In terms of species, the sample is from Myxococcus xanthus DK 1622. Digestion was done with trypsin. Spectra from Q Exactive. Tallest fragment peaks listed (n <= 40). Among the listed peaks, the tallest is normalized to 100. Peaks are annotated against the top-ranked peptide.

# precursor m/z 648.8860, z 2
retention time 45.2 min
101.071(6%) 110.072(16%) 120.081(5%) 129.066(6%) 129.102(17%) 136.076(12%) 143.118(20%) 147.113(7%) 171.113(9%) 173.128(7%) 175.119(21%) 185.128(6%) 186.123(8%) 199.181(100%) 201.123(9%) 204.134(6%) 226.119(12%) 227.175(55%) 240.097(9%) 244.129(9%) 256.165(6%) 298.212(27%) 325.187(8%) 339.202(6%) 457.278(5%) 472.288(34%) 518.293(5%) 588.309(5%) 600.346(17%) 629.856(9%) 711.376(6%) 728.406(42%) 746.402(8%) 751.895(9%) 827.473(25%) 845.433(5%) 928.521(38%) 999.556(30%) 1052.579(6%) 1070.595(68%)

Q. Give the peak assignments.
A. {"175.119": "y1 +R", "472.288": "y4 +PSL", "600.346": "y5 +Q", "728.406": "y6 +Q", "827.473": "y7 +V", "928.521": "y8 +T", "999.556": "y9 +A", "1070.595": "y10 +A", "227.175": "b2 +LI", "298.212": "b3 +A", "711.376": "y6-NH3", "1052.579": "y10-H2O", "199.181": "a2", "173.128": "internal TV-CO", "185.128": "internal IA", "201.123": "internal TV", "226.119": "internal QP", "244.129": "internal AAT", "256.165": "internal IAA", "101.071": "imm Q"}

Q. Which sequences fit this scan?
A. LIAATVQQPSLR [firm]

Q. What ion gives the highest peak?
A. At m/z 199.181 the ion is a2, which denotes the first 2 residues (LI), charge 1+, minus CO.

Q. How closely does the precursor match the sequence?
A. The calculated m/z is 648.8853, so the error is +1.0 ppm.